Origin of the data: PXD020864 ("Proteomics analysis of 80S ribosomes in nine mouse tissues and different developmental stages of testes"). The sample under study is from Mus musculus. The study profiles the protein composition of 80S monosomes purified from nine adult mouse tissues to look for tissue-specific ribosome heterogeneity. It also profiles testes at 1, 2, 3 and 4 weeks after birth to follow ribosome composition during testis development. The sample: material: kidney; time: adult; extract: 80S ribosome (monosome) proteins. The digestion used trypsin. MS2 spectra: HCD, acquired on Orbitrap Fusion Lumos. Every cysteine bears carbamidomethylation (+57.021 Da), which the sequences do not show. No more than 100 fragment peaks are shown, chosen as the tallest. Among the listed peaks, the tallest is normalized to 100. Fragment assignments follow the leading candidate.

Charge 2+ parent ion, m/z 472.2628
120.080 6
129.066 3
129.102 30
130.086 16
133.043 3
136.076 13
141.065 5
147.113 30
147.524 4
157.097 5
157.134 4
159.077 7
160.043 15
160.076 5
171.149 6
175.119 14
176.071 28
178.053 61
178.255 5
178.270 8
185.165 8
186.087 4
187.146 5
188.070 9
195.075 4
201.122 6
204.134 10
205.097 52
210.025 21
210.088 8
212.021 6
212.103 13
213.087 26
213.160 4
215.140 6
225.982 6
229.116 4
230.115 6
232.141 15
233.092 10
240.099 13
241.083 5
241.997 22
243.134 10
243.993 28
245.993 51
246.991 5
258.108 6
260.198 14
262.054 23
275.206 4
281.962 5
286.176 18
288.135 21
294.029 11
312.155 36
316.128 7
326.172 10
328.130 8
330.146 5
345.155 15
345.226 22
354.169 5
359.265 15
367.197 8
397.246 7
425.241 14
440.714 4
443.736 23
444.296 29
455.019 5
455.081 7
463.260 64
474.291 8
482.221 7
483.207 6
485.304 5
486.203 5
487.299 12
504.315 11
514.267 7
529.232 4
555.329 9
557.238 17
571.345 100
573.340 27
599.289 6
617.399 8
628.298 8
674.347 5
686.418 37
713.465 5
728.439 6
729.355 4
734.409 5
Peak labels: y1 +R 175.119, y2 +G 232.141, y3 +L 345.226, y4 +V 444.296, y5 +E 573.340, y6 +L 686.418, b2 +QE 258.108, y5-18 555.329, b2-18 240.099, b2-17 241.083, b3-17 354.169, b4-18 482.221, b4-17 483.207, a2 230.115, precursor-18^2+ 463.260
Top hit: QELEVLGR
Reliability: firm
PTMs: none | Elemental formula: C40H70N12O14 | Theoretical neutral mass: 942.5134 Da | Error: -2.5 ppm | Share of listed intensity explained: 20% | Bond coverage: 6 of 7 | From protein: BH3-interacting domain death agonist (Bid, P70444) | Observed mass: 942.511 Da | Order not shown by the fragments: Q1-E2